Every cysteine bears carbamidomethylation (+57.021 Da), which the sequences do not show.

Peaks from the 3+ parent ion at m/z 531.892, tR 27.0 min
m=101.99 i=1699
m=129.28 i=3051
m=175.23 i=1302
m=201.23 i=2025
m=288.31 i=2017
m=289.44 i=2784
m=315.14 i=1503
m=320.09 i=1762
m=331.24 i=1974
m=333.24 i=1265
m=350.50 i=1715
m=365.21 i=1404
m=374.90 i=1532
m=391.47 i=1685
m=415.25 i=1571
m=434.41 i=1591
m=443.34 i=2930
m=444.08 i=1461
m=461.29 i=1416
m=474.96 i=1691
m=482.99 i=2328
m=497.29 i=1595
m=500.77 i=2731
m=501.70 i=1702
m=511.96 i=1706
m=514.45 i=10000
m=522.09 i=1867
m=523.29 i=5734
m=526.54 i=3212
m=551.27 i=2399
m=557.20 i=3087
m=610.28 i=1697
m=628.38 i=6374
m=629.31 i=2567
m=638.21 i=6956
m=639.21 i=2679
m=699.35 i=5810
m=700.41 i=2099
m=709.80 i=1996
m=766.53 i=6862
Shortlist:
- HTSSSGAAEGASCSER | high, 99%
Formula: C59H96N22O28S | Intensity explained: 45% | Bonds covered: 9 of 15 | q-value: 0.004 | Protein match: G protein-regulated inducer of neurite outgrowth 1 (Gprin1, Q3UNH4) | Residues: 29-44 | Organism: Mus musculus | Precursor neutral mass: 1592.654 Da | Residues whose order the peaks leave open: H1-G6, S14-E15
Fragment matches: 175.23 is y1; 350.50 is b8^2; 391.47 is y3; 434.41 is b10-H2O^2; 443.34 is b10^2; 551.27 is y4; 557.20 is b6; 610.28 is b7-H2O; 628.38 is b7; 629.31 is b7 isotope; 638.21 is y5; 639.21 is y5 isotope; 699.35 is b8; 700.41 is b8 isotope; 766.53 is y7

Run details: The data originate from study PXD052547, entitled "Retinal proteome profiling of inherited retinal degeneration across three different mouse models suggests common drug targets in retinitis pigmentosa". The origin of the sample is Mus musculus. Sample conditions: material: retina; genotype: RhoP23H/WT heterozygous; health: retinitis pigmentosa model (autosomal dominant). Proteins were subjected to digestion with trypsin. The fragmentation method was HCD, and the measurements were made on Orbitrap Fusion Lumos. The fragment scans are low resolution (about ±0.5 m/z).